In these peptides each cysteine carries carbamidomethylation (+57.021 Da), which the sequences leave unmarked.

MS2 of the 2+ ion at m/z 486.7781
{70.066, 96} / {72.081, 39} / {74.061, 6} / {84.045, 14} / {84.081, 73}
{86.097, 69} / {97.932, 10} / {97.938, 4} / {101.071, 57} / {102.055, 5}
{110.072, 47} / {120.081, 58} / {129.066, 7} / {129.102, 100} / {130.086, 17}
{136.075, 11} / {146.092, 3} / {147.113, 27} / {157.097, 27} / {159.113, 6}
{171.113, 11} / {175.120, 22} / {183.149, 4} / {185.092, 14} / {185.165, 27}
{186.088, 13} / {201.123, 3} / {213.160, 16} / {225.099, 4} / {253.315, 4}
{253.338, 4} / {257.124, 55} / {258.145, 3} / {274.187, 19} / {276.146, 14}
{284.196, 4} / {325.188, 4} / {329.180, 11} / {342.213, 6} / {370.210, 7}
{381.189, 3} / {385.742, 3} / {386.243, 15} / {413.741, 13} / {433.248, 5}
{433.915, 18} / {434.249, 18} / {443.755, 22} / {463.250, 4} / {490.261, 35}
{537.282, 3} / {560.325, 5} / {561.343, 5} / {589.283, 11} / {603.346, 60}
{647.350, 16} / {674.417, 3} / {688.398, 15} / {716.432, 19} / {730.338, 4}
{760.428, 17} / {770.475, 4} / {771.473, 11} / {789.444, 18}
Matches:
1. AGQIISEVR, probability 99%
PTMs: none; Precursor mass error: +1.7 ppm; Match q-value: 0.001; From protein: dynamin GTPase (NEMVEDRAFT_v1g191557, A7SN34); Position in protein: 705-713
Fragment annotation:
V immonium 72.081
E-H2O immonium 84.045
L/I immonium 86.097
a2 101.071
E immonium 102.055
b2 129.066
y1 175.120
b3 257.124
y2 274.187
a4 342.213
b4 370.210
y7-H2O^2 413.741
y4 490.261
y5 603.346
y6 716.432

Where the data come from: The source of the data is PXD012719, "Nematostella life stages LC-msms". Origin (species): Nematostella vectensis. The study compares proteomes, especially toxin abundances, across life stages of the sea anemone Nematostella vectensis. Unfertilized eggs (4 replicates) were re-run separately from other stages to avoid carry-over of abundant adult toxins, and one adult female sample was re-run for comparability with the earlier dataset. Proteins were subjected to digestion with trypsin. Fragmentation was carried out by HCD, with Q Exactive as the instrument.